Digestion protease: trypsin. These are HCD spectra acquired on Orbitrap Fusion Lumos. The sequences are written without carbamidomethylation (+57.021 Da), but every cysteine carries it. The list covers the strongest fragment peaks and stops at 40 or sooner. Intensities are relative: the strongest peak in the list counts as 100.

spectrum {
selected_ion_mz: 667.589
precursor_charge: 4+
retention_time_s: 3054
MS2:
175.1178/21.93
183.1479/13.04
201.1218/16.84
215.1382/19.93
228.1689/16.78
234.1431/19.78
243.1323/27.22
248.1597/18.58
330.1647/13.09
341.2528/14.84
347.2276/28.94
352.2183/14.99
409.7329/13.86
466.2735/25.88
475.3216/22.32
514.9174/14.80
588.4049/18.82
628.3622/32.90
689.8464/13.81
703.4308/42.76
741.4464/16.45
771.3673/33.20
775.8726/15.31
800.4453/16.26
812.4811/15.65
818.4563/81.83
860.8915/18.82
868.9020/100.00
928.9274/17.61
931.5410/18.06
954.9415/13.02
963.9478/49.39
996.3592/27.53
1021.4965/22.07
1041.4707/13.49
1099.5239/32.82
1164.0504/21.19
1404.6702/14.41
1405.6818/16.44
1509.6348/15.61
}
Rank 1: KVLESAIANAEHN(deam)DGADIDDLKVTK, probability 0.95
PTMs: deamidation on N13 | Elemental formula: C113H187N31O43 | Theoretical neutral mass: 2666.3399 Da | Matched intensity: 81% | Backbone bonds with an ion: 17 of 24 | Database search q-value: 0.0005
Fragment ions: 201.1218 internal-VT, 215.1382 internal-LE-CO, 228.1689 b2+, 243.1323 internal-LE, 248.1597 y2+, 330.1647 internal-LES, 341.2528 b3+, 347.2276 y3+, 352.2183 y6++, 409.7329 y7++, 466.2735 y8++, 475.3216 y4+, 588.4049 y5+, 628.3622 b6+, 689.8464 b13++, 703.4308 y6+, 741.4464 b7+, 771.3673 y14++, 775.8726 b15++, 800.4453 y7-H2O+, 812.4811 b8+, 818.4563 y7+, 868.9020 b17++, 931.5410 y8+, 954.9415 y18-H2O++, 963.9478 y18++, 1099.5239 y21++, 1164.0504 y22++, 1404.6702 y13+, 1405.6818 y13+ iso1